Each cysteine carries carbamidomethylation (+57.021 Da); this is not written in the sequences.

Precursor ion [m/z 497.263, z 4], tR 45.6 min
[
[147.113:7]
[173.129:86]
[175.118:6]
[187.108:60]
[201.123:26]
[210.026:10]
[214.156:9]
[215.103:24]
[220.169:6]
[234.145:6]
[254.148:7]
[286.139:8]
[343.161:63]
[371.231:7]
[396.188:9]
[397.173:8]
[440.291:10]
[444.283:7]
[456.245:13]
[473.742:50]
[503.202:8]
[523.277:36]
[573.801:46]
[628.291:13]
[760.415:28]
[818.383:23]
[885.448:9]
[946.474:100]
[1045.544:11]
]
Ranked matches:
  DVQIGDIVTVGECRPLSK (almost certain, 99%)
Theoretical neutral mass: 1985.0252 Da
Cleavages seen: 11 of 17
Protein's organism: Homo sapiens
Measured neutral mass: 1985.023 Da
Residues the ladder does not order: D1-V2, G5-D6, I7-V8, G11-E12, C13-R14, P15-L16
Explained peaks:
[
[147.113:7] <y1>
[173.129:86] <int VT-CO>
[175.118:6] <?>
[187.108:60] <a2>
[201.123:26] <int VT>
[210.026:10] <?>
[214.156:9] <?>
[215.103:24] <b2>
[220.169:6] <?>
[234.145:6] <y2>
[254.148:7] <?>
[286.139:8] <int IGD>
[343.161:63] <b3>
[371.231:7] <?>
[396.188:9] <?>
[397.173:8] <?>
[440.291:10] <?>
[444.283:7] <y4>
[456.245:13] <b4>
[473.742:50] <y8++>
[503.202:8] <int GECR>
[523.277:36] <y9++>
[573.801:46] <y10++>
[628.291:13] <b6>
[760.415:28] <y6>
[818.383:23] <?>
[885.448:9] <?>
[946.474:100] <y8>
[1045.544:11] <y9>
]

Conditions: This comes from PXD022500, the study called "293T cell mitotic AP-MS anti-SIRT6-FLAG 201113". Sample species: Homo sapiens. Conditions of this sample: strain: HEK293T; material: cells; treatment: paclitaxel (mitotic arrest); time: mitosis; medium: DMEM with 10% fetal bovine serum; extract: anti-FLAG immunoprecipitation, in-gel digest. Enzyme used for proteolysis: trypsin. Precursors were fragmented using HCD; instrument: Q Exactive HF.